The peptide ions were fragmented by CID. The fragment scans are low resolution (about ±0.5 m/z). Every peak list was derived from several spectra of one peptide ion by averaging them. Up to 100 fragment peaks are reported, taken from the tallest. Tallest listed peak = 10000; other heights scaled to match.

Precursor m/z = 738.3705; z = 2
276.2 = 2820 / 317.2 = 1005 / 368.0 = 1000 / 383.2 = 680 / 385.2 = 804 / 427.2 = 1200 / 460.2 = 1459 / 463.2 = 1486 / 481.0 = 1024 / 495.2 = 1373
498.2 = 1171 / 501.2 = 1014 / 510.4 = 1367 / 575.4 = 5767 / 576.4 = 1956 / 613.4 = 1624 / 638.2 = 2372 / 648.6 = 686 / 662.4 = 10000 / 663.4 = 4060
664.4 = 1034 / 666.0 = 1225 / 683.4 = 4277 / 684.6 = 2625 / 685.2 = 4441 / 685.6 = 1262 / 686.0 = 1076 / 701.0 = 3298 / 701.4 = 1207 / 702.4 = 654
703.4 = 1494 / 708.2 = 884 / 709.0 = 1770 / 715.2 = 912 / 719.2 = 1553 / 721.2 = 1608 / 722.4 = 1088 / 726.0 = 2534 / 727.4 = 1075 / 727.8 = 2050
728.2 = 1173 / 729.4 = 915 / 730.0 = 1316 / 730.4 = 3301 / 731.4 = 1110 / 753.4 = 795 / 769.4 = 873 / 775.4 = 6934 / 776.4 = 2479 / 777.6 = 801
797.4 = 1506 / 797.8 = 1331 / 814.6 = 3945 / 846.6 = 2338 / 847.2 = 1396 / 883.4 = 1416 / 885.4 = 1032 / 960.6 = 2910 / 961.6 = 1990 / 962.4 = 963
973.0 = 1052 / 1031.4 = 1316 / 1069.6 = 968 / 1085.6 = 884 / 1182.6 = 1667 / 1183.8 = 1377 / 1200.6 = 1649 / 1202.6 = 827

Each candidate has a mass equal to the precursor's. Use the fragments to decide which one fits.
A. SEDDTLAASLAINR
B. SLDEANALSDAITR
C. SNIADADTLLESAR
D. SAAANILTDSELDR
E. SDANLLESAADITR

Option B, SLDEANALSDAITR. b and y ions matched to peaks: 0 for A, 13 for B, 3 for C, 0 for D and 5 for E.

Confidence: very strong, 99%
Assignments:
m/z 276.2: y2
m/z 427.2: b4-H2O
m/z 460.2: y4
m/z 481.0: y9²⁺
m/z 498.2: b5-H2O
m/z 575.4: y5
m/z 576.4: y5 iso1
m/z 662.4: y6
m/z 663.4: y6 iso1
m/z 683.4: b7-H2O
m/z 701.4: b7
m/z 702.4: b7 iso1
m/z 775.4: y7
m/z 776.4: y7 iso1
m/z 797.4: b8-NH3
m/z 814.6: b8
m/z 846.6: y8
m/z 883.4: b9-H2O
m/z 960.6: y9
m/z 961.6: y9 iso1
m/z 1069.6: b11-H2O
m/z 1182.6: b12-H2O
m/z 1200.6: b12